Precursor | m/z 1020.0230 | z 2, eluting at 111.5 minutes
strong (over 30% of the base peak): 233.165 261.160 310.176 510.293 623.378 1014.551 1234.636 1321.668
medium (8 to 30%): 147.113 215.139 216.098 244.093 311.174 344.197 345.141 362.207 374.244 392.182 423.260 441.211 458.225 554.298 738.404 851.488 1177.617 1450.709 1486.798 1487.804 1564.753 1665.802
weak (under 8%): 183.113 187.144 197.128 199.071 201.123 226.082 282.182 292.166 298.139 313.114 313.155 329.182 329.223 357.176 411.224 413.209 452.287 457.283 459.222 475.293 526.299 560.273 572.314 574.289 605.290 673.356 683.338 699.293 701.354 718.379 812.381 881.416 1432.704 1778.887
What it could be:
- LFITNESGYYLDISLYK | tentative
- LFLTNESGYYLDISLYK | tentative
I/L variants: identical fragment masses.
Peak identities, assuming the first: 147.11 is y1, 183.11 is internal-IS-H2O, 187.14 is internal-IT-CO, 197.13 is internal-IT-H2O, 201.12 is internal-IS, 215.14 is internal-IT, 216.10 is internal-TN, 226.08 is internal-NE-H2O, 233.17 is a2, 244.09 is internal-NE, 261.16 is b2, 292.17 is y2-H2O, 310.18 is y2, 311.17 is internal-ITN-H2O, 329.18 is internal-ITN, 344.20 is internal-FIT-H2O, 345.14 is internal-TNE, 362.21 is internal-FIT, 374.24 is b3, 392.18 is internal-YLD, 423.26 is y3, 457.28 is b4-H2O, 458.23 is internal-ITNE, 475.29 is b4, 510.29 is y4, 572.31 is b5-NH3, 623.38 is y5, 701.35 is b6-NH3, 718.38 is b6, 738.40 is y6, 851.49 is y7, 1014.55 is y8, 1177.62 is y9, 1234.64 is y10, 1321.67 is y11, 1432.70 is y12-H2O, 1450.71 is y12, 1564.75 is y13, 1665.80 is y14, 1778.89 is y15

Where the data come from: organism=Homo sapiens. Experimental condition: strain: COLO320. The protease here was trypsin. MS2 fragmentation method: HCD.